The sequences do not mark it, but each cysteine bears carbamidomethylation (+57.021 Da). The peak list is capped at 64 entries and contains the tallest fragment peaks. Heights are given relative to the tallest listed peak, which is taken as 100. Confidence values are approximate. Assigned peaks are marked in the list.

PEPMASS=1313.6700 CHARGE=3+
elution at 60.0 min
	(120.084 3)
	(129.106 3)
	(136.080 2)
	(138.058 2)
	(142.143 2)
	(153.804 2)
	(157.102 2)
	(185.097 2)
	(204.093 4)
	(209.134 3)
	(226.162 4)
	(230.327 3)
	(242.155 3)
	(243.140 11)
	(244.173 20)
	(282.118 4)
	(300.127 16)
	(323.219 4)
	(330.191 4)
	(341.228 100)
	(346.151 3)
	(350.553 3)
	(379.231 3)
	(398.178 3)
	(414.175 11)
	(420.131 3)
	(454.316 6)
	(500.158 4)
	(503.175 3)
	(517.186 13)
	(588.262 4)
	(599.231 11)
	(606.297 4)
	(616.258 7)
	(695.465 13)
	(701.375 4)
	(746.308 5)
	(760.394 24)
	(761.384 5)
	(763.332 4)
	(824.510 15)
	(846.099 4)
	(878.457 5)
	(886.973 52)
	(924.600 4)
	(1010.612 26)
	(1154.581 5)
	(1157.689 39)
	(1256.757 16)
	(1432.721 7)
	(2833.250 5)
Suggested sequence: [Acetyl]-MRFLTQRLGPGLVDAAQAQPSDNCIFSVELQLPPK - low, 50%; alternatively YLNTNPVGGLLEYARSHGFAAEFKLVDQSGPPHEPK - very low, 10%; alternatively MRFLTQRLGPGLVDAAQAQPSDNCIFSVELQLPPK[Acetyl] - very low, 5%; alternatively something else - very low, 35%

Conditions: The sample analysed here came from Homo sapiens. Note that fragmentation was by HCD.